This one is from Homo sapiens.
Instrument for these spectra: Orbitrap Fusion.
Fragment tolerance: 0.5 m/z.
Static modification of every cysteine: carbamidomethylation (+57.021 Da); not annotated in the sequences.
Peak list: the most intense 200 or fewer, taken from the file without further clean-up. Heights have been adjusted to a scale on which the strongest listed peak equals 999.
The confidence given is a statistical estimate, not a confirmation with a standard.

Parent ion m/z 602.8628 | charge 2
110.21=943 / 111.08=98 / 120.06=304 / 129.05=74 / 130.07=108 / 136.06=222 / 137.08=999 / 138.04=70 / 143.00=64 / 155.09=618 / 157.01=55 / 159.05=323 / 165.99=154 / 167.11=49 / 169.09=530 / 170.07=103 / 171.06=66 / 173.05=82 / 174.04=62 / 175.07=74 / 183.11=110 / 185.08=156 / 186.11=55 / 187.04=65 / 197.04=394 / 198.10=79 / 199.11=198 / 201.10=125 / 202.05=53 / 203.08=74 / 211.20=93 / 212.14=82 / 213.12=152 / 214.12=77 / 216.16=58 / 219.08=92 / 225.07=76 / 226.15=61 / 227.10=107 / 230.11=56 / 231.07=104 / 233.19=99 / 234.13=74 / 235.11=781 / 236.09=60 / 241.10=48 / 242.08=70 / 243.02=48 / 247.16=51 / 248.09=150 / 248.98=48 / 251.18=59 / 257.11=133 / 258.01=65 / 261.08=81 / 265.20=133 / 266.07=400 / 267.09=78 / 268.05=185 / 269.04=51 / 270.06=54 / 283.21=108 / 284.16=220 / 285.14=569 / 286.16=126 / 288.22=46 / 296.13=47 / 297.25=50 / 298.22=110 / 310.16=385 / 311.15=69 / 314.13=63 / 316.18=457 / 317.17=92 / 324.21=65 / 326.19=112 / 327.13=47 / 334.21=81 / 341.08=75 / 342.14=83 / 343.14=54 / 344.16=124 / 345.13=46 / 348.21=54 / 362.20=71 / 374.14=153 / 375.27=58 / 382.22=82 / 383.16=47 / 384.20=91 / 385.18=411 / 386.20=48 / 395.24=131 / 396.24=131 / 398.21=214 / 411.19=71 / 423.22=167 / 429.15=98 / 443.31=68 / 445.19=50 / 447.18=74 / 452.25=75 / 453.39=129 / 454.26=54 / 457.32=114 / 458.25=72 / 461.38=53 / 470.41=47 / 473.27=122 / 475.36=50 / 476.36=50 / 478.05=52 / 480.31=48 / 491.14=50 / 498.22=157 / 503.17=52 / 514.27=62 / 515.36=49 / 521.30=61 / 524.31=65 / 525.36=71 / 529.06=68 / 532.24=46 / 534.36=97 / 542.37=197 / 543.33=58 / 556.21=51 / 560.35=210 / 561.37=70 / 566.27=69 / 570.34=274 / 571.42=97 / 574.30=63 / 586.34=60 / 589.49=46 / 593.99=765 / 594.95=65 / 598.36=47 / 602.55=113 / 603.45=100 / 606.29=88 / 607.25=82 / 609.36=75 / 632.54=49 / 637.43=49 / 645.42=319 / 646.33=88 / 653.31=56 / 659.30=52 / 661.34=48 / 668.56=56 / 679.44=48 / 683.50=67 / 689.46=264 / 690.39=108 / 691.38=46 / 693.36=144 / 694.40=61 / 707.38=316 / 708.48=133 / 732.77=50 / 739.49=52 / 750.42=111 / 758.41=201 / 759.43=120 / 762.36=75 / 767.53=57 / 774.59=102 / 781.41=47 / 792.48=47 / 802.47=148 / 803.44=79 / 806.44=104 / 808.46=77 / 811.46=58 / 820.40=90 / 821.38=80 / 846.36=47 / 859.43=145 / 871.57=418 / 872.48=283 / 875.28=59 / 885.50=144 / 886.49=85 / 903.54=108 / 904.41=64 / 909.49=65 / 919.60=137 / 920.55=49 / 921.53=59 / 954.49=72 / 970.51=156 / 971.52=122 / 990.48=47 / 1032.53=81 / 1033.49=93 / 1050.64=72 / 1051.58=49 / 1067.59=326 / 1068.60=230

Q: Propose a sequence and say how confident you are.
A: HPVLIFITEK[+8.0142] (very strong)

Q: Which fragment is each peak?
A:
imm. F	120.06
y1-H2O	137.08
y1	155.09
b2	235.11
y2	284.16
b3-H2O	316.18
b3	334.21
y3	385.18
y3 iso1	386.20
b4-H2O	429.15
b4	447.18
y4-H2O	480.31
y4	498.22
y9 2+	534.36
b5-H2O	542.37
b5-H2O iso1	543.33
b5	560.35
b5 iso1	561.37
p-H2O 2+	593.99
y5	645.42
y5 iso1	646.33
b6	707.38
b6 iso1	708.48
y6	758.41
y6 iso1	759.43
b7-H2O	802.47
b7-H2O iso1	803.44
b7	820.40
y7	871.57
y7 iso1	872.48
b8-H2O	903.54
b8-H2O iso1	904.41
b8	921.53
y8	970.51
y8 iso1	971.52
b9-H2O	1032.53
y9	1067.59
y9 iso1	1068.60

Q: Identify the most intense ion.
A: Identity of m/z 137.08: y1-H2O - the last residue (K), charge 1+ after loss of water.

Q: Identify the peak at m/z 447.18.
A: Ion b4 is the peak at m/z 447.18: the first 4 residues (HPVL), charge 1+.

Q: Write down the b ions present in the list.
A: b2, b3, b4, b5, b6, b7 and b8.

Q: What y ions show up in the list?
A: y1, y2, y3, y4, y5, y6, y7, y8 and y9.